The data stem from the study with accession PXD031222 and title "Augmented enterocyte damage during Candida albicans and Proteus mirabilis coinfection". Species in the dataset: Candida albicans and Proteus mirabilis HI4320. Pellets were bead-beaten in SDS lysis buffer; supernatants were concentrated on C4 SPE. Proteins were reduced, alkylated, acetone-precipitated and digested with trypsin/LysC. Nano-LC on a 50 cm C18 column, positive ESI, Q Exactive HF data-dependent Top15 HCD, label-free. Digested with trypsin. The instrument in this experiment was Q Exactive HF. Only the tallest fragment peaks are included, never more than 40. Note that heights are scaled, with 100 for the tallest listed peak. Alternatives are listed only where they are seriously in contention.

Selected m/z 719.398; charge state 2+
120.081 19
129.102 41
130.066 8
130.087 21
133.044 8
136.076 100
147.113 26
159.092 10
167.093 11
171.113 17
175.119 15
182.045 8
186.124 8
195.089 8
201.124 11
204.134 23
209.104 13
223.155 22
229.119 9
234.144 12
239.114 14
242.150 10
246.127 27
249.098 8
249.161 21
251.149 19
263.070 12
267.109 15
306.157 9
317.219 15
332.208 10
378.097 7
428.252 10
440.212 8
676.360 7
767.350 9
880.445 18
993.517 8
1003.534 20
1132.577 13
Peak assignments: 129.102 = y1-H2O; 130.087 = y1-NH3; 133.044 = a1; 147.113 = y1; 186.124 = y2-H2O; 204.134 = y2; 246.127 = a2; 317.219 = y3; 428.252 = y4-NH3; 767.350 = b7; 993.517 = b9
Candidates, best first:
1) C[Carbamidomethyl]IGHAVELIQLGK (very high)
Calculated mass: 1436.7810 Da
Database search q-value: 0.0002
Species: Proteus mirabilis
Measured neutral mass: 1436.781 Da